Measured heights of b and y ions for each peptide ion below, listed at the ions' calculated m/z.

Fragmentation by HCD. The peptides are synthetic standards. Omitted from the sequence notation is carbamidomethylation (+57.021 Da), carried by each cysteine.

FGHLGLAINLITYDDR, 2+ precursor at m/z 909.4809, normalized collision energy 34
175.119 999 y1+
205.097 81 b2+
290.146 489 y2+
342.156 895 b3+
455.240 97 b4+
512.262 152 b5+
568.236 66 y4+
625.346 93 b6+
669.284 142 y5+
696.383 98 b7+
782.368 96 y6+
1009.495 208 y8+
1122.579 257 y9+
1193.616 317 y10+
1306.700 152 y11+
1363.722 710 y12+
1476.806 303 y13+

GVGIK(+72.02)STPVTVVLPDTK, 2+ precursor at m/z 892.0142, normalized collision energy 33
147.113 46 y1+
157.097 104 b2+
214.119 284 b3+
248.160 326 y2+
327.203 126 b4+
363.187 52 y3+
460.240 999 y4+
527.319 80 b5+
556.322 12 b11++
573.324 398 y5+
614.351 27 b6+
672.393 237 y6+
715.398 17 b7+
771.461 60 y7+
872.509 145 y8+
971.577 36 y9+
1012.567 13 b10+
1068.630 816 y10+
1169.678 204 y11+
1256.710 515 y12+
1456.826 272 y13+
1626.931 23 y15+

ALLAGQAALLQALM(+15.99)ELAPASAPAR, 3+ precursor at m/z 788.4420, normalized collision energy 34
175.119 59 y1+
185.128 159 b2+
298.213 155 b3+
335.188 76 y7++
343.209 90 y3+
369.250 47 b4+
414.246 49 y4+
426.271 30 b5+
501.278 107 y5+
554.330 25 b6+
572.315 78 y6+
625.367 115 b7+
669.368 999 y7+
696.404 67 b8+
740.405 420 y8+
809.488 124 b9+
853.489 126 y9+
922.572 47 b10+
982.532 105 y10+
1050.631 43 b11+
1121.668 81 b12+
1129.567 73 y11+
1234.752 19 b13+
1313.688 22 y13+

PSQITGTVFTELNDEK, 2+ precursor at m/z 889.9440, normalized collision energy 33
147.113 291 y1+
185.092 113 b2+
276.155 120 y2+
313.151 999 b3+
391.182 81 y3+
426.235 251 b4+
498.238 35 y8++
505.225 232 y4+
527.282 44 b5+
618.309 279 y5+
747.352 169 y6+
848.400 317 y7+
995.468 588 y8+
1094.536 235 y9+
1195.584 137 y10+
1252.606 457 y11+
1353.653 865 y12+
1466.737 231 y13+
1681.828 55 y15+

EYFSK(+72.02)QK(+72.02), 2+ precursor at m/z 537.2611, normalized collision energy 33
219.134 999 y1+
293.113 445 b2+
347.193 665 y2+
391.208 9 y5++
440.182 83 b3+
527.214 28 b4+
547.309 224 y3+
634.341 94 y4+
727.330 31 b5+
781.409 57 y5+
855.388 8 b6+